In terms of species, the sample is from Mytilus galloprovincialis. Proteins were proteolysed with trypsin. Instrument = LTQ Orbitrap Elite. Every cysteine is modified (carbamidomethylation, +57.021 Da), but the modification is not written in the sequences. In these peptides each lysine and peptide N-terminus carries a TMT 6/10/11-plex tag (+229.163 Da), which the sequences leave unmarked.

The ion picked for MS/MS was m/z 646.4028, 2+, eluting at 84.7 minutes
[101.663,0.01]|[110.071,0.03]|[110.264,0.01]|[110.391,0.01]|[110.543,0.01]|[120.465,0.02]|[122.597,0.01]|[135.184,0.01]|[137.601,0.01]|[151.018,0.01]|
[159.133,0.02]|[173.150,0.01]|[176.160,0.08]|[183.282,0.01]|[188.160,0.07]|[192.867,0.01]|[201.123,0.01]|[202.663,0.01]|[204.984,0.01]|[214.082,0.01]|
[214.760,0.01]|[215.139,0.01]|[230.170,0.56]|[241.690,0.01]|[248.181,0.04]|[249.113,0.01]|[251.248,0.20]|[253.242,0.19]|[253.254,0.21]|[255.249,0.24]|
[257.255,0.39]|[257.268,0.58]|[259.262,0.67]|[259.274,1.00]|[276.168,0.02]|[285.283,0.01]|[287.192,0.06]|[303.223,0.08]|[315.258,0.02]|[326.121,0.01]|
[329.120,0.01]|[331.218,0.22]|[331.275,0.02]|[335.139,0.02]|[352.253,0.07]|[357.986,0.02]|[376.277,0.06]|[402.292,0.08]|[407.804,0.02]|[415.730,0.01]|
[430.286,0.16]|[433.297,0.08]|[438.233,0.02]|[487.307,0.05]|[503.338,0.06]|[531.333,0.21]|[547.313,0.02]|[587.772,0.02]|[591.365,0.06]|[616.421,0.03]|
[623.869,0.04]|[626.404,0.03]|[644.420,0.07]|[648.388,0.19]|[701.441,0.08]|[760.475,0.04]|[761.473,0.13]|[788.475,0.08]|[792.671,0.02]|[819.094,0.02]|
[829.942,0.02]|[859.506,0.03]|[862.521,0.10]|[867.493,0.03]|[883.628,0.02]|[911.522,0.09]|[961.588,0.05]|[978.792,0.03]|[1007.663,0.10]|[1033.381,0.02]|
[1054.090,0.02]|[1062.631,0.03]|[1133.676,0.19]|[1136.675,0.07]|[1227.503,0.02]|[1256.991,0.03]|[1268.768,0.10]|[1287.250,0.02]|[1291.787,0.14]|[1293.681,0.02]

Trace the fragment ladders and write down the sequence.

The 2+ precursor ion, m/z 646.4028, has neutral mass 1290.791 Da.

y series | from C-terminus | start H2O + H+ (19.018):
y1 376.277: +357.259 = K(+229.16)
y2 433.297: +57.020 = G
y4 591.365: +158.068 = perhaps A + S, or G + T (order unknown)
y5 648.388: +57.023 = G
y6 761.473: +113.085 = L/I
y7 862.521: +101.048 = T
y8 961.588: +99.067 = V
From the end of the y ladder to the whole peptide (MH+): 330.21 = T with the terminal +229.16

The b ions, taken from the N-terminus, build up from a proton (1.007):
b1 331.218: +330.211 = T with the terminal +229.16
b2 430.286: +99.068 = V
b3 531.333: +101.047 = T
b4 644.420: +113.087 = L/I
b5 701.441: +57.021 = G
b6 788.475: +87.034 = S
b7 859.506: +71.031 = A
Last b -> MH+ - H2O (whole peptide): 414.28 = perhaps G + K(+229.16) (order unknown)

TVTIGSAGK is the matched peptide, and its calculated mass is 1290.791 Da. The mass differences alone cannot distinguish L from I.

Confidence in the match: 99%
Annotation:
y1	376.28
y2	433.30
y4	591.37
y5	648.39
y6	761.47
y7	862.52
y8	961.59
b1	331.22
b2	430.29
b3	531.33
b4	644.42
b5	701.44
b6	788.48
b7	859.51
y3-NH3	487.31
b4-H2O	626.40
a1	303.22
a2	402.29
a3	503.34
a4	616.42
a6	760.48
cleaved tag	230.17